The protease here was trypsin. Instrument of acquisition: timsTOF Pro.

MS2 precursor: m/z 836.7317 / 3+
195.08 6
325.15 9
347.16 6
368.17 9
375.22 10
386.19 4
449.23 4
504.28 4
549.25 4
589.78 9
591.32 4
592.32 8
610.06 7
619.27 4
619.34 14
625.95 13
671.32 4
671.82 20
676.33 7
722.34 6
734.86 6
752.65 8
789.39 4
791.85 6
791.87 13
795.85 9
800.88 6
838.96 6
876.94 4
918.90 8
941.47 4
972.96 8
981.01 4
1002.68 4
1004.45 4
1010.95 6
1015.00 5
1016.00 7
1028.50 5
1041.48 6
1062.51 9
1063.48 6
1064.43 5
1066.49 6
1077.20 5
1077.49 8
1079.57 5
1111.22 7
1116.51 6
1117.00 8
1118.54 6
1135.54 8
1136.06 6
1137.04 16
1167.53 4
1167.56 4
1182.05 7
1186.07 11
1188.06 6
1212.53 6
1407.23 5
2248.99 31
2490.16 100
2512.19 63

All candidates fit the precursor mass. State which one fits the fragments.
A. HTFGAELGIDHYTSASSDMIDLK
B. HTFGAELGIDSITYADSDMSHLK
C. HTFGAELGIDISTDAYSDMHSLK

Which one? A, HTFGAELGIDHYTSASSDMIDLK. b and y ions matched in the spectrum: 13 for A, 5 for B and 5 for C.

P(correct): 99%
Explained peaks: 368.17 [b3-18]; 375.22 [y3]; 386.19 [b3]; 589.78 [b11^2]; 619.34 [y5]; 671.32 [b12^2]; 791.85 [y14^2]; 791.87 [b15-18^2]; 800.88 [b15^2]; 1010.95 [b19^2]; 1066.49 [y10]; 1135.54 [y21^2]; 1167.56 [y11]; 1186.07 [y22^2]; 2248.99 [b21]